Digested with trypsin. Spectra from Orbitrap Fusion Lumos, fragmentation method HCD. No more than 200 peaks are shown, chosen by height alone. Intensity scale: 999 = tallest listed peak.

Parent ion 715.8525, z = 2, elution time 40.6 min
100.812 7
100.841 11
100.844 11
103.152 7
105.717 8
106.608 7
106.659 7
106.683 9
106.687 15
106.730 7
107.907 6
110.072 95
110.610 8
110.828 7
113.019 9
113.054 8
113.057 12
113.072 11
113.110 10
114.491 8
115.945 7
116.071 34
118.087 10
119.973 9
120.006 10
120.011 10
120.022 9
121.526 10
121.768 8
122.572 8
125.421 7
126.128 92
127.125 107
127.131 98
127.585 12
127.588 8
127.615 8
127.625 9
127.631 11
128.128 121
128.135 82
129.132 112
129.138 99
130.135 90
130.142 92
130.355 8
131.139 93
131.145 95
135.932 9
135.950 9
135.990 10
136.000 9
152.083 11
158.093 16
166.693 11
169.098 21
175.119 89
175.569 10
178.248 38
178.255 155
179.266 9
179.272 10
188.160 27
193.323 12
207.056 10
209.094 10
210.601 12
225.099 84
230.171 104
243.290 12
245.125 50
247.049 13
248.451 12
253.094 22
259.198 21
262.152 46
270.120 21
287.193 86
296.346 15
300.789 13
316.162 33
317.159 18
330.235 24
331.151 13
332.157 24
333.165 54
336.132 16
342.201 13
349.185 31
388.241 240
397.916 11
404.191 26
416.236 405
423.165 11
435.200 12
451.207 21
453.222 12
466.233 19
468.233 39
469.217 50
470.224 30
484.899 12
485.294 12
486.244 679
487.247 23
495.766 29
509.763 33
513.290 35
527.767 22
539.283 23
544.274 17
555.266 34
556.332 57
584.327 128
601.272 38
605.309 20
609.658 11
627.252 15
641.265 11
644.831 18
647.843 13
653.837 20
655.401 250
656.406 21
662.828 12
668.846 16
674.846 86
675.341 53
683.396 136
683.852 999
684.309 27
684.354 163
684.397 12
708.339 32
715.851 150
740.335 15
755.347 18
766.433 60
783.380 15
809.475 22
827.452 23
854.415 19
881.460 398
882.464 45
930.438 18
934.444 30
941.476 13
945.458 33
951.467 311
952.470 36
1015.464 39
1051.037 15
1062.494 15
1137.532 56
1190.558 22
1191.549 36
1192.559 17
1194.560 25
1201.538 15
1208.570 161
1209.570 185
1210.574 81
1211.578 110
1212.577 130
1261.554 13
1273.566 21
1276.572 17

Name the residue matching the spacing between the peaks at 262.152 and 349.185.
The peaks are 87.033 apart, matching serine (S) with residue mass 87.032.

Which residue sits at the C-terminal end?
That is arginine (R).

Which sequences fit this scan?
(tmt)-GEPAVM(ox)DHSSR (confidence 99%)

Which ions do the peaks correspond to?
y1 175.12; y2 262.15; y3 349.19; y4 486.24; y5 601.27; y9 1015.46; b1 287.19; b2 416.24; b3 513.29; b4 584.33; b5 683.40; b7 945.46; y1-NH3 158.09; y2-NH3 245.13; y3-NH3 332.16; y4-H2O 468.23; y4-NH3 469.22; y6-CH4SO 684.31; y7-CH4SO 783.38; y8-CH4SO 854.42; y9-CH4SO 951.47; b6-CH4SO 766.43; b7-CH4SO 881.46; a1 259.20; a2 388.24; a3 485.29; a4 556.33; a5 655.40; p-CH4SO 2+ 683.85; p 2+ 715.85; immonium H 110.07; whole tag 230.17; tag reporter 126.13; tag reporter 127.13; tag reporter 127.13; tag reporter 128.13; tag reporter 128.14; tag reporter 129.13; tag reporter 129.14; tag reporter 130.14; tag reporter 130.14; tag reporter 131.14; tag reporter 131.15; y4-NH3 isotope 470.22; y4 isotope 487.25; a5 isotope 656.41; p-CH4SO 2+ isotope 684.35; b7-CH4SO isotope 882.46; y9-CH4SO isotope 952.47

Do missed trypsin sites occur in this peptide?
No, none.

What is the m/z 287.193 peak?
mz=287.193; ion=b1; description=the first residue (G), charge 1+